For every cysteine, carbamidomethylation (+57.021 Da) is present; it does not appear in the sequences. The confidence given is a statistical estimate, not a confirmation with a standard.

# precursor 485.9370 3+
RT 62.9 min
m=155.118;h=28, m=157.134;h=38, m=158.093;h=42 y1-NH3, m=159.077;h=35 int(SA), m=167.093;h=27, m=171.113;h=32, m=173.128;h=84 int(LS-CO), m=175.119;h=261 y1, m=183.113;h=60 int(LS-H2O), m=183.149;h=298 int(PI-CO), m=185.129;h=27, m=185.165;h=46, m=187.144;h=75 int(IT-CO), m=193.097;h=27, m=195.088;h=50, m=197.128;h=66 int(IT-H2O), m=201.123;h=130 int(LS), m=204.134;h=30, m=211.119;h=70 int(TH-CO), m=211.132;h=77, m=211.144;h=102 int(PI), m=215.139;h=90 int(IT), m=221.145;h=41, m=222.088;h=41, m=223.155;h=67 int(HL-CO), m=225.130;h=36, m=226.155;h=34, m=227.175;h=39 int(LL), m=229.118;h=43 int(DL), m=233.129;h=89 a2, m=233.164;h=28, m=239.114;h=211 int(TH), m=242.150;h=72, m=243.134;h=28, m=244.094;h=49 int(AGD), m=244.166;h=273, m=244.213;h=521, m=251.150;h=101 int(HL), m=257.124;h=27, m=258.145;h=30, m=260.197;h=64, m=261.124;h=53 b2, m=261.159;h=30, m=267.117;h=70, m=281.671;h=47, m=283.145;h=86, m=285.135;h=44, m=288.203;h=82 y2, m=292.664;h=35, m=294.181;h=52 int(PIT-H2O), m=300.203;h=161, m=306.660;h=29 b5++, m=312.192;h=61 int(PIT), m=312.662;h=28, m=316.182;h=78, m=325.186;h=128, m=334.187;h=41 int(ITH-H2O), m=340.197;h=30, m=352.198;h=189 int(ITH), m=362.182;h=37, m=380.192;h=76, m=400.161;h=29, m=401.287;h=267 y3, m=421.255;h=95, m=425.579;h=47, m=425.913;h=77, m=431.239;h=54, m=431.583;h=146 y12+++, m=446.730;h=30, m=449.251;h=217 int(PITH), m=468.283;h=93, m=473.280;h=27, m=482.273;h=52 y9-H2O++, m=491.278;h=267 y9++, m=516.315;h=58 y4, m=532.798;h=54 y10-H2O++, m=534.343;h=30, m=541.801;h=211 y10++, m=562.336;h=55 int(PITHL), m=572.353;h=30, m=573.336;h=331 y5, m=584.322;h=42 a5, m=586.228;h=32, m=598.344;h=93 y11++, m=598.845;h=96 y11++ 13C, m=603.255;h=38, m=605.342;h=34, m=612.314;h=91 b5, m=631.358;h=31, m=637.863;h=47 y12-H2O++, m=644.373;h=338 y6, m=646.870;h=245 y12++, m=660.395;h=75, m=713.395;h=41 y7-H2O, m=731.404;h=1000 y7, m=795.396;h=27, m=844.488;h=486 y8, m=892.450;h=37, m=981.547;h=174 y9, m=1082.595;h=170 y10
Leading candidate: YPITHLSAGDLLR
ID confidence: near certain, 99%
Next best: nothing close
Mods: none
Monoisotopic mass: 1454.7882 Da
Matched intensity: 68%
Species: Entamoeba histolytica
Residues whose order the peaks leave open: none

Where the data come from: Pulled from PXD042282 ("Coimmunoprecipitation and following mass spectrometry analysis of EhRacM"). The sample is from Entamoeba histolytica HM-1:IMSS. The sample: strain: HM-1:IMSS; material: trophozoites; genotype: empty vector (pEhEx-HA mock); treatment: DSP crosslinking; medium: BIS medium; extract: anti-HA co-immunoprecipitation eluate. Digestion: trypsin. Measurements were performed with Orbitrap Fusion Lumos as the instrument.